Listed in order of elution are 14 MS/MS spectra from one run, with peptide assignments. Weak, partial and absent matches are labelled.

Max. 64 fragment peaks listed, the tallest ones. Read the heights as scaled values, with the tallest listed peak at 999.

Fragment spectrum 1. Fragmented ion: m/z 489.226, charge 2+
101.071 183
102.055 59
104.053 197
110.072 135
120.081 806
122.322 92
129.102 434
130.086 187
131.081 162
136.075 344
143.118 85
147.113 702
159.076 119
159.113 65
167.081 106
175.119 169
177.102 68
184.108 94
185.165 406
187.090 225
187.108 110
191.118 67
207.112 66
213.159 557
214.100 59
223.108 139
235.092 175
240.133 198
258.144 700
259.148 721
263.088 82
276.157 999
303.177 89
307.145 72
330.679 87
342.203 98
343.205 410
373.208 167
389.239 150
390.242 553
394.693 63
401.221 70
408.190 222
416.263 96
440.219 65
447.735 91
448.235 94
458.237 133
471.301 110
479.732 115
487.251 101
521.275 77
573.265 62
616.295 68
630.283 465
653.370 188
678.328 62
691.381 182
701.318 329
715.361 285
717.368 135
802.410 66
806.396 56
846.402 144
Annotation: y(1) +K = 147.113; y(2) +E = 276.157; y(3) +P = 373.208; y(4) +N = 487.251; y(5) +E = 616.295; y(6) +V = 715.361; y(7) +M = 846.402; b(2) +MM = 263.088; y(1)-H2O = 129.102; y(1)-NH3 = 130.086; y(2)-H2O = 258.144; a(2) = 235.092; imm. E = 102.055; imm. M = 104.053
ID: MMVENPEK
Est. probability: 0.99
Explained intensity: 32%
Bond coverage: 7 of 7

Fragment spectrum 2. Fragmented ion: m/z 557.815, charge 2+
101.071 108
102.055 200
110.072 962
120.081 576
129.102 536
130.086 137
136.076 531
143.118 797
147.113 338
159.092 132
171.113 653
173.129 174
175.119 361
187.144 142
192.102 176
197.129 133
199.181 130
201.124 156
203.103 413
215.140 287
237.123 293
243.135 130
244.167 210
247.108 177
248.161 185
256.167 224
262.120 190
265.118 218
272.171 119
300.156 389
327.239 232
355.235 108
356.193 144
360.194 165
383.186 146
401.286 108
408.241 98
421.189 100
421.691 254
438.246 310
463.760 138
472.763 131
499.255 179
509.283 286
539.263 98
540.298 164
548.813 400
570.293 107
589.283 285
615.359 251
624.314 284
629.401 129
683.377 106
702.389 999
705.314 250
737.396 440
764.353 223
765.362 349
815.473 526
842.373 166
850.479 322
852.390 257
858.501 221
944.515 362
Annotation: y(1) +K = 147.113; y(2) +P = 244.167; y(5) +SQR = 615.359; y(6) +S = 702.389; y(7) +L = 815.473; y(7) 2+ = 408.241; y(8) +E = 944.515; y(8) 2+ = 472.763; b(2) +GL = 171.113; b(3) +E = 300.156; y(1)-H2O = 129.102; y(1)-NH3 = 130.086; y(8)-H2O 2+ = 463.760; a(2) = 143.118; precursor-H2O 2+ = 548.813; imm. Q = 101.071; imm. E = 102.055
ID: GLELSSQRPK
Est. probability: 0.99
Explained intensity: 36%
Bond coverage: 6 of 9

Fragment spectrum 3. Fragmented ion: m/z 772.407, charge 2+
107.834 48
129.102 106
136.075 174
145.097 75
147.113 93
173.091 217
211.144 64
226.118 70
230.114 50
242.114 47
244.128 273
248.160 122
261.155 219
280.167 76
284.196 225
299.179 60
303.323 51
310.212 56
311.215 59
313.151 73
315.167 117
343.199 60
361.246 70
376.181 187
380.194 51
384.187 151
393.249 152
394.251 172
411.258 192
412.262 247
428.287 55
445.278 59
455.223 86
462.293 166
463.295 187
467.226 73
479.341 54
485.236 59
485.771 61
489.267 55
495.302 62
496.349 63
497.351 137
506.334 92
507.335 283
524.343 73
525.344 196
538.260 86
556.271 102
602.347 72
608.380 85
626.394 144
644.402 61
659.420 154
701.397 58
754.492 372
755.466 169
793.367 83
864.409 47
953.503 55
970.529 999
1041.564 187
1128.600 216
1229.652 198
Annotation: y(1) +K = 147.113; y(4) +NAL = 445.278; y(7) +NAA = 701.397; y(10) +PTA = 970.529; y(10) 2+ = 485.771; y(11) +A = 1041.564; y(12) +S = 1128.600; y(13) +T = 1229.652; b(2) +TA = 173.091; b(3) +A = 244.128; b(4) +A = 315.167; y(1)-H2O = 129.102; y(10)-NH3 = 953.503; b(3)-H2O = 226.118; b(6)-H2O = 485.236; b(7)-H2O = 556.271; a(2) = 145.097; int PTAN = 384.187; int PTANA = 455.223
ID: TAAATSAPTANAANALK
Est. probability: 0.99
Explained intensity: 38%
Bond coverage: 9 of 16

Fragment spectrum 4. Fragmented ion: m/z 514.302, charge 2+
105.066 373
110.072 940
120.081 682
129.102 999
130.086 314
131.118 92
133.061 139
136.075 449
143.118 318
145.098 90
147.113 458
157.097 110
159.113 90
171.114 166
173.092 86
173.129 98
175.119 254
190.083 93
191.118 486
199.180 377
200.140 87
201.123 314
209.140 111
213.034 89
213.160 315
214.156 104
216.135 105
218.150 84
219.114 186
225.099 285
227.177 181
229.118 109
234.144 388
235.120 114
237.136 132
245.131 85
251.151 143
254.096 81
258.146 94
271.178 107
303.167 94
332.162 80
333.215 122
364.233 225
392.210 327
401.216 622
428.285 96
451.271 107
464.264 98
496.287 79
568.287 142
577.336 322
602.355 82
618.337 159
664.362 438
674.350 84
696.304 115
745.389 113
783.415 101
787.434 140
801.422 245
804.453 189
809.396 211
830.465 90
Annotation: y(1) +K = 147.113; y(2) +S = 234.144; y(3) +V = 333.215; y(5) +PF = 577.336; y(6) +S = 664.362; y(7) +H = 801.422; y(7) 2+ = 401.216; b(2) +LL = 227.177; b(3) +H = 364.233; b(4) +S = 451.271; y(1)-H2O = 129.102; y(1)-NH3 = 130.086; y(2)-H2O = 216.135; y(7)-H2O = 783.415; y(7)-H2O 2+ = 392.210; a(2) = 199.180; int HS = 225.099; int PF = 245.131; int LH = 251.151; int SPF = 332.162; imm. H = 110.072; imm. F = 120.081
ID: LLHSPFVSK
Est. probability: 0.99
Explained intensity: 54%
Bond coverage: 6 of 8

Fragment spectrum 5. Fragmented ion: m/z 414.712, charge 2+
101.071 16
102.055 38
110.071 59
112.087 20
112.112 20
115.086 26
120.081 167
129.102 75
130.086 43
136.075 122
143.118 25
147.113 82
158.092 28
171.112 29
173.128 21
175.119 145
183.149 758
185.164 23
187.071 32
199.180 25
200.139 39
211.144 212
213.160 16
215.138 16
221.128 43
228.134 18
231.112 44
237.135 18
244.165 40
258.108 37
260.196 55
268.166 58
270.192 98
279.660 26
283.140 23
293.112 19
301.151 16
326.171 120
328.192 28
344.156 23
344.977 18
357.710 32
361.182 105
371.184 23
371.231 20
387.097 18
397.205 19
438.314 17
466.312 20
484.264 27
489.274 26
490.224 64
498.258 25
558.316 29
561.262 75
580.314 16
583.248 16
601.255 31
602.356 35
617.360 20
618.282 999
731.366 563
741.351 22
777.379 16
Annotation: y(1) +R = 175.119; y(3) +GE = 361.182; y(4) +E = 490.224; y(5) +A = 561.262; y(6) +G = 618.282; y(7) +L = 731.366; b(2) +PL = 211.144; b(3) +G = 268.166; y(1)-NH3 = 158.092; y(3)-NH3 = 344.156; y(6)-NH3 = 601.255; a(2) = 183.149; int LG-CO = 143.118; int LG = 171.112; int EG = 187.071; int GAE = 258.108; imm. E = 102.055; imm. R-NH3 = 112.087
ID: PLGAEGER
Est. probability: 0.99
Explained intensity: 66%
Bond coverage: 6 of 7

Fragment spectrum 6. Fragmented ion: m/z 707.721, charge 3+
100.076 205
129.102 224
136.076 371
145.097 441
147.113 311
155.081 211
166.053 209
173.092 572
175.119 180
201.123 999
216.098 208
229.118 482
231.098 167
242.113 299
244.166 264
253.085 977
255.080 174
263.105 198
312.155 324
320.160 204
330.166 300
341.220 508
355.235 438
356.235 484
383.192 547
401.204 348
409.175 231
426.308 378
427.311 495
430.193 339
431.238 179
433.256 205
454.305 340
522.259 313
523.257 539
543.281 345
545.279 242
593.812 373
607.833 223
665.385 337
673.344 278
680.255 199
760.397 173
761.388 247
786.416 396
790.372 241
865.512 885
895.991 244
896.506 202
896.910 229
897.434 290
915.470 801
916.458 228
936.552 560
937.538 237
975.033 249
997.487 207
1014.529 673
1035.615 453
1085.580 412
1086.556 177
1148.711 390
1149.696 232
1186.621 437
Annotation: y(1) +K = 147.113; y(2) +P = 244.166; y(8) = 865.512; y(8) 2+ = 433.256; y(9) +A = 936.552; y(10) +V = 1035.615; y(11) +L = 1148.711; y(17) 2+ = 895.991; y(19) 2+ +SA = 975.033; b(2) +AT = 173.092; b(11) = 1086.556; y(1)-H2O = 129.102; b(2)-H2O = 155.081; b(3)-H2O = 242.113; a(2) = 145.097; int NIL = 341.220
ID: ATSASEAQNILVAPGPIKEPK
Est. probability: 0.90
Explained intensity: 26%
Bond coverage: 8 of 20

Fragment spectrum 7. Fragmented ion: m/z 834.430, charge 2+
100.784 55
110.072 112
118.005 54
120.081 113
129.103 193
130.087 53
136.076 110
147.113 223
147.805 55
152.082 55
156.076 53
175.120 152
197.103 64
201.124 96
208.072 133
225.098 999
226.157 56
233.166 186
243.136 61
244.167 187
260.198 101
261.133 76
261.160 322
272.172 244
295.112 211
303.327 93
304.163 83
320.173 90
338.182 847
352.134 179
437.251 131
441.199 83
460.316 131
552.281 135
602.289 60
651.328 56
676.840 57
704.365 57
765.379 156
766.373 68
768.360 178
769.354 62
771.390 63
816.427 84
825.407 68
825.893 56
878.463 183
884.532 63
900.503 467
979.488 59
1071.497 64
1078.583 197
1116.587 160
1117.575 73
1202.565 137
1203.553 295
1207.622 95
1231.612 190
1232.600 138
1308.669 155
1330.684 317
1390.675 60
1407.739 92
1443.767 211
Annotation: y(1) +K = 147.113; y(2) +I = 260.198; y(4) +SI = 460.316; y(8) = 900.503; y(10) +TD = 1116.587; y(11) +D = 1231.612; y(12) +V = 1330.684; y(13) +L = 1443.767; b(2) +SH = 225.098; b(3) +L = 338.182; b(4) +V = 437.251; b(5) +D = 552.281; b(7) +TD = 768.360; y(1)-H2O = 129.103; y(1)-NH3 = 130.087; b(3)-H2O = 320.173; b(13)-H2O = 1390.675; a(2) = 197.103; int SI = 201.124; int DPEV = 441.199; imm. H = 110.072
ID: SHLVDTDPEVDSIIK
Est. probability: 0.99
Explained intensity: 50%
Bond coverage: 8 of 14

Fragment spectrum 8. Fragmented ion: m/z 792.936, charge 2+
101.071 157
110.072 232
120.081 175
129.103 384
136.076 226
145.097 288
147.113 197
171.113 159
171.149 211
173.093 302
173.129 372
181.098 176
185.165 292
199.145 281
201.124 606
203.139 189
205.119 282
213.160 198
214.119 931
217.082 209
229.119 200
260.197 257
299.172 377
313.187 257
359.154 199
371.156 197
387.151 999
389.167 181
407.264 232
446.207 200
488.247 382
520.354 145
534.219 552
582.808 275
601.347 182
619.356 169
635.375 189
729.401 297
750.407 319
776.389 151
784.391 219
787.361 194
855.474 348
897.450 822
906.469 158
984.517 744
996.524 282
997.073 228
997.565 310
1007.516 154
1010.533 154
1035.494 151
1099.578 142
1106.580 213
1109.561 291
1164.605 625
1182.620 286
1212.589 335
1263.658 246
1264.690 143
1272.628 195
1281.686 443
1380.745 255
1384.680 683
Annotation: y(2) +VS = 205.119; b(2) +TV = 201.124; b(8) = 855.474; b(9) +E = 984.517; b(11) +PT = 1182.620; b(12) +V = 1281.686; b(13) +V = 1380.745; y(11)-H2O = 1106.580; b(11)-H2O = 1164.605; b(11)-H2O 2+ = 582.808; a(2) = 173.129; imm. H = 110.072; imm. F = 120.081
ID: TVIFTHGVEPTVVVS
Est. probability: 0.85
Competing matches: anything else 0.15
Explained intensity: 25%
Bond coverage: 6 of 14

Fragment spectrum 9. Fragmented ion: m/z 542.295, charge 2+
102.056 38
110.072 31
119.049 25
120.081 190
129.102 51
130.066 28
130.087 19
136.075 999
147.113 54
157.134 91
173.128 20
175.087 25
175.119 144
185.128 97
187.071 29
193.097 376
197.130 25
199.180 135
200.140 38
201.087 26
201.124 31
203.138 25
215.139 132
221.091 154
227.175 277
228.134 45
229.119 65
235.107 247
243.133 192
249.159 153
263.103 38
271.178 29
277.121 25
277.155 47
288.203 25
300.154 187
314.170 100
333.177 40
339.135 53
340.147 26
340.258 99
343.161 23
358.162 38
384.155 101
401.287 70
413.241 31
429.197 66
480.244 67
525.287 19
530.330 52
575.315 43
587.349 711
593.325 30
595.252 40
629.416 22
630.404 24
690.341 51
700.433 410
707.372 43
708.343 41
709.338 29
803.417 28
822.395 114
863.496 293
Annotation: y(1) +R = 175.119; y(2) +L = 288.203; y(3) +I = 401.287; y(4) +E = 530.330; y(5) +G = 587.349; y(6) +L = 700.433; y(7) +Y = 863.496; b(2) +GY = 221.091; b(3) +Y = 384.155; y(2)-NH3 = 271.178; a(2) = 193.097; int GE = 187.071; int IL-CO = 199.180; int EI-CO = 215.139; int IL = 227.175; int EI = 243.133; int YL-CO = 249.159; int YL = 277.155; int LGE = 300.154; int LGEI = 413.241; imm. E = 102.056; imm. Y = 136.075
ID: GYYLGEILR
Est. probability: 0.50
Competing matches: GYYLGELLR 0.50

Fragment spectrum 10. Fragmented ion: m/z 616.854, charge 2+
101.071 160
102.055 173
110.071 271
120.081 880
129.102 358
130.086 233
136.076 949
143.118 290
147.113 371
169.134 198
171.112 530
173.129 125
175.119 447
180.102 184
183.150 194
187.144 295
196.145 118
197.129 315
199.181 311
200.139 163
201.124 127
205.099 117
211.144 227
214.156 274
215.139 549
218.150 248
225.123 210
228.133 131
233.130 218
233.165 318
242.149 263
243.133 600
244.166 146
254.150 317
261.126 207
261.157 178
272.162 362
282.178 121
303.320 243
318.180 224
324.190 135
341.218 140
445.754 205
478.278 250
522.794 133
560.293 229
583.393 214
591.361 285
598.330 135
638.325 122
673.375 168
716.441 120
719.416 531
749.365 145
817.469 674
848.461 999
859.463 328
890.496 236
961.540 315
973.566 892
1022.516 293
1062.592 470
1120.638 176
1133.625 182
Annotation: y(1) +R = 175.119; y(3) +LW[+3.9949] = 478.278; y(4) +I = 591.361; y(5) +Q = 719.416; y(6) +E = 848.461; y(7) +L = 961.540; y(8) +T = 1062.592; y(9) +A = 1133.625; b(2) +VA = 171.112; b(3) +T = 272.162; y(8)-H2O 2+ = 522.794; b(3)-H2O = 254.150; a(2) = 143.118; a(3) = 244.166; imm. Q = 101.071; imm. E = 102.055
ID: VATLEQILW[+3.9949]R
Est. probability: 0.90
Explained intensity: 29%
Bond coverage: 8 of 9

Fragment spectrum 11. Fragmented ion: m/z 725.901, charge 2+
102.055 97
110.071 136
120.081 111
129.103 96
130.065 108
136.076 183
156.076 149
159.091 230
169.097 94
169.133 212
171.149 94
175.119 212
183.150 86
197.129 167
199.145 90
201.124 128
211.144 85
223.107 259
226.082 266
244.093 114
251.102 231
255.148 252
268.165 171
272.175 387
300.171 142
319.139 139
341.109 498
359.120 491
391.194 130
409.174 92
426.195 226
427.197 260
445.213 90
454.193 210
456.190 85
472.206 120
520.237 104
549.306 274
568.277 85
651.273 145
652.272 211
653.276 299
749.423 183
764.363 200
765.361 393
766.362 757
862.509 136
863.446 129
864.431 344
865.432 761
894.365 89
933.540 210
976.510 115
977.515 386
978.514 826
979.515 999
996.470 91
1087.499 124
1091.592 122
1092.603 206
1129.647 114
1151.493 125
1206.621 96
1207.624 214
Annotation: y(5) = 549.306; y(7) +SL = 749.423; y(8) +I = 862.509; y(9) +A = 933.540; y(11) +PV = 1129.647; b(2) +SY = 251.102; y(1)-H2O = 129.103; a(2) = 223.107; imm. F = 120.081; imm. Y = 136.076
ID: SYAPVAISLPAFSK
Est. probability: 0.80
Competing matches: anything else 0.20

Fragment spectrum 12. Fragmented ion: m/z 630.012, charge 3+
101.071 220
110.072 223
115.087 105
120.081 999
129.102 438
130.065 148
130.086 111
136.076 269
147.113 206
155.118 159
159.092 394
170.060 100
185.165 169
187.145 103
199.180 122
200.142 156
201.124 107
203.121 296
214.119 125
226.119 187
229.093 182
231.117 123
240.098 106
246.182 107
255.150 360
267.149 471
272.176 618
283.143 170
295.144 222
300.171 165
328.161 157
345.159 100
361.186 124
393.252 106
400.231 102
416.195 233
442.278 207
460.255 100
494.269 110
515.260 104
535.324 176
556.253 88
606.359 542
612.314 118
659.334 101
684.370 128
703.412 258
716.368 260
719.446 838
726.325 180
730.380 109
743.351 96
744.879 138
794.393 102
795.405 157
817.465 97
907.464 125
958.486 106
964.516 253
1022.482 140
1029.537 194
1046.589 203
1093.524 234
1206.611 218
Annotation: y(1) +K = 147.113; y(2) +V = 246.182; y(3) +F = 393.252; y(5) +AA = 535.324; y(6) +A = 606.359; y(7) +I = 719.446; y(10) +NNV = 1046.589; b(2) +VM = 231.117; b(3) +N = 345.159; b(4) +A = 416.195; b(5) +V = 515.260; b(7) +NN = 743.351; y(1)-H2O = 129.102; y(1)-NH3 = 130.086; b(7)-NH3 = 726.325; a(2) = 203.121; int AAA = 214.119; int VNN = 328.161; int AAAF = 361.186; imm. F = 120.081
ID: VMNAVNNVNNVIAAAFVK
Est. probability: 0.99
Explained intensity: 39%
Bond coverage: 12 of 17

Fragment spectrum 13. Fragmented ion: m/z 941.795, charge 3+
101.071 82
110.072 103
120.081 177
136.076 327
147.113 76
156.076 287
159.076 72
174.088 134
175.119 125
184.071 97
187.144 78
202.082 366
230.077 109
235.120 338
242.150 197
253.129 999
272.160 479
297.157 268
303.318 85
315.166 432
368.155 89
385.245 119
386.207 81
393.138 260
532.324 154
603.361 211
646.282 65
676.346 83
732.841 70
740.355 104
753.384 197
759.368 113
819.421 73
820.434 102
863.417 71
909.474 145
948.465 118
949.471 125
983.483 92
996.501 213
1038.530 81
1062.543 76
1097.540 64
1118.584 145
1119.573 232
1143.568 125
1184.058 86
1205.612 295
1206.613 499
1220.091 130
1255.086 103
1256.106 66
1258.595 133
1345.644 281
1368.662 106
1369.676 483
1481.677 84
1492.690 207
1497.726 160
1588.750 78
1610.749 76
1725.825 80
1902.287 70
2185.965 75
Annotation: y(1) +H = 156.076; y(2) +P = 253.129; y(3) +D = 368.155; y(8) = 983.483; y(14) = 1588.750; y(15) +H = 1725.825; y(15) 2+ = 863.417; y(19) 2+ = 1062.543; y(22) 2+ +GAD = 1184.058; y(24) 2+ +AA = 1255.086; b(2) +NS = 202.082; b(3) +I = 315.166; b(4) +A = 386.207; y(2)-H2O = 235.120; b(2)-H2O = 184.071; b(3)-H2O = 297.157; b(24)-NH3 2+ = 1220.091; a(2) = 174.088; int SIA = 272.160; imm. Q = 101.071; imm. H = 110.072; imm. F = 120.081; imm. Y = 136.076
ID: NSIAAGADGVEIHSANGYLLNQFLDPH
Est. probability: 0.90
Explained intensity: 45%
Bond coverage: 11 of 26

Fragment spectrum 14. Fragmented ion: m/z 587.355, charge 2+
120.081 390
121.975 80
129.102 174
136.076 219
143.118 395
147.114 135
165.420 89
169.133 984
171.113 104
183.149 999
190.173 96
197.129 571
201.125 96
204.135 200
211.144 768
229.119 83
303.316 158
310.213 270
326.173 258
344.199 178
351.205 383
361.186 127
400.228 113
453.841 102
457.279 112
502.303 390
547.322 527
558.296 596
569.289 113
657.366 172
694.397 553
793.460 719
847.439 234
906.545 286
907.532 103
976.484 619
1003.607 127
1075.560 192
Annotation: y(1) +K = 147.114; y(2) +G = 204.135; y(3) +F = 351.205; y(5) +PV = 547.322; y(6) +F = 694.397; y(7) +V = 793.460; y(8) +L = 906.545; y(9) +P = 1003.607; y(9) 2+ = 502.303; b(2) +GI = 171.113; y(1)-H2O = 129.102; a(2) = 143.118; int PLV = 310.213; int VFP = 344.199; int PLVF = 457.279; imm. F = 120.081
ID: GIPLVFPVFGK
Est. probability: 0.99
Explained intensity: 42%
Bond coverage: 8 of 10
Species: Candida albicans

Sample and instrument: The digest was prepared with trypsin. The method of fragmentation was HCD.